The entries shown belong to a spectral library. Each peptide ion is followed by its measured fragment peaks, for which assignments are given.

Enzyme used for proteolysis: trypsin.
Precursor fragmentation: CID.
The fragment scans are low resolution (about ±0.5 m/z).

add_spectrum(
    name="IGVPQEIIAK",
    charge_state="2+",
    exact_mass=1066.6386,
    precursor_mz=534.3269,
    msms={171.12: (2, "b2"), 225.16: 6, 226.17: 1, 231.08: 1, 270.22: (8, "b3"), 293.18: 2, 331.30: (2, "y3"), 391.22: 2, 392.11: 1, 399.93: (100, "y7^2"), 400.70: 2, 444.37: (1, "y4"), 447.33: 1, 449.42: (19, "y8^2"), 570.45: 1, 573.36: (2, "y5"), 605.91: 14, 619.57: 3, 621.61: 1, 624.30: 1, 636.17: 3, 636.94: 3, 652.15: 1, 655.47: 9, 668.55: 1, 676.78: 1, 686.00: 27, 686.78: 4, 701.63: (6, "y6"), 702.46: (1, "y6 isotope"), 737.47: (2, "b7"), 750.62: 1, 798.50: (96, "y7"), 799.48: (27, "y7 isotope"), 800.14: 1, 850.45: 2, 897.51: (2, "y8"), 954.58: (4, "y9"), 955.54: (2, "y9 isotope")}
)
Confidence: 0.99

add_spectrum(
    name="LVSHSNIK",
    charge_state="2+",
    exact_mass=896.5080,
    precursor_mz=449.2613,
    msms={129.09: (2, "y1-H2O"), 130.09: 2, 147.15: (3, "y1"), 178.19: 1, 185.15: (22, "a2"), 186.21: 2, 187.06: 1, 195.14: 1, 197.10: 2, 208.01: 2, 213.14: (11, "b2"), 225.08: 9, 226.17: 1, 260.26: 1, 290.64: (3, "y5-H2O^2"), 299.87: (20, "y5^2"), 305.18: 2, 306.28: 2, 316.61: 2, 319.53: 2, 320.30: 1, 325.65: 7, 326.32: 1, 361.54: 1, 362.38: 1, 366.22: 1, 370.94: 2, 374.40: 4, 375.38: 2, 460.59: 1, 461.27: (23, "y4"), 462.27: (6, "y4 isotope"), 493.51: 2, 511.30: 1, 521.17: 3, 522.25: 2, 524.35: 1, 539.20: 8, 540.27: 2, 580.28: (2, "y5-H2O"), 598.29: (15, "y5"), 599.35: (5, "y5 isotope"), 611.26: 3, 612.29: 1, 620.34: 1, 638.41: (2, "b6"), 639.38: 1, 650.41: 2, 667.40: (4, "y6-H2O"), 668.37: 2, 674.39: 3, 685.39: (100, "y6"), 686.35: (28, "y6 isotope"), 687.10: 2, 723.57: 1, 733.44: (3, "b7-H2O"), 734.50: 2, 749.58: 1, 750.36: 1, 751.42: (9, "b7"), 752.40: (3, "b7 isotope"), 769.52: 1, 784.41: (4, "y7"), 785.45: (2, "y7 isotope")}
)
Confidence: 0.99

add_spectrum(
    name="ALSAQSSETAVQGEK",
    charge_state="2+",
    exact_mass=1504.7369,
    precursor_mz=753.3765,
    msms={254.16: (6, "b3-H2O"), 325.25: (10, "b4-H2O"), 333.21: (19, "y3"), 343.04: (4, "b4"), 443.22: (15, "a5 or y4-H2O"), 444.25: (17, "y4-NH3"), 445.22: (4, "y4-NH3 isotope"), 453.23: (7, "b5-H2O"), 461.21: (39, "y4"), 462.19: (5, "y4 isotope"), 471.20: (15, "b5"), 540.20: (6, "b6-H2O"), 558.28: (10, "b6"), 560.28: (30, "y5"), 561.26: (5, "y5 isotope"), 564.49: 7, 573.42: (20, "y11-H2O^2"), 582.34: (14, "y11^2"), 599.92: 5, 608.64: 6, 609.35: 9, 610.43: 6, 615.31: 8, 617.66: 6, 627.26: (5, "b7-H2O"), 631.33: (18, "y6"), 661.48: (23, "y13^2"), 671.41: 4, 756.39: (4, "b8-H2O"), 774.36: (5, "b8"), 843.38: (6, "y8-H2O"), 857.41: (5, "b9-H2O"), 861.41: (39, "y8"), 862.40: (9, "y8 isotope"), 875.45: (7, "b9"), 928.51: (9, "b10-H2O"), 930.53: (5, "y9-H2O"), 940.47: 6, 946.46: (9, "b10"), 948.45: (64, "y9"), 949.46: (23, "y9 isotope"), 999.45: 6, 1004.66: 13, 1017.54: (12, "a11 or y10-H2O"), 1018.49: 5, 1027.41: (10, "b11-H2O"), 1028.52: 5, 1035.43: (100, "y10"), 1036.45: (39, "y10 isotope"), 1045.42: (17, "b11"), 1046.46: (8, "b11 isotope"), 1145.51: 5, 1146.55: (9, "y11-NH3"), 1155.66: (4, "b12-H2O"), 1163.53: (39, "y11"), 1164.48: (10, "y11 isotope"), 1173.50: (13, "b12"), 1174.54: (6, "b12 isotope"), 1234.64: (9, "y12"), 1235.55: (4, "y12 isotope"), 1321.59: (11, "y13"), 1322.66: (4, "y13 isotope"), 1359.60: (5, "b14"), 1360.61: (5, "b14 isotope")}
)
Confidence: 0.99